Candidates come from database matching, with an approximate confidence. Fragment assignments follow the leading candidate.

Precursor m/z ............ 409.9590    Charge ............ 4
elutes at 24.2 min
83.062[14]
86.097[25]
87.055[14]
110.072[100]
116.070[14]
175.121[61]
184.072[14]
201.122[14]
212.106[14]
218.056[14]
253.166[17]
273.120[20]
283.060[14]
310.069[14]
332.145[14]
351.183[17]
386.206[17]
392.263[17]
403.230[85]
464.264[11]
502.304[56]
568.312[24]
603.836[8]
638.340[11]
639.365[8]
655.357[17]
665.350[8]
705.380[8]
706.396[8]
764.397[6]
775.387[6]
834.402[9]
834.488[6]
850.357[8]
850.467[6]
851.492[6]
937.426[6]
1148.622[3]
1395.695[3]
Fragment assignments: L/I immonium = 86.097, a1 = 87.055, H immonium = 110.072, y1 = 175.121, internal SI = 201.122, internal PN = 212.106, y2-NH3 = 273.120, internal NHV = 351.183, y3-NH3 = 386.206, y3 = 403.230, internal NHVL = 464.264, y4 = 502.304, y10 2+ = 603.836, y5 = 639.365, b12-H2O 2+ = 665.350, y7 = 850.467
Best match: NNDSSIRPNHVLDR
Probability: 90%
Chemical formula: C66H109N25O24
Monoisotopic mass: 1635.8077 Da
Mass error: -0.5 ppm
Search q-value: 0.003
Order not fixed by the main ion series: N1-S4, S5-R7, P8-N9, L12-D13

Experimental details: Digested with trypsin.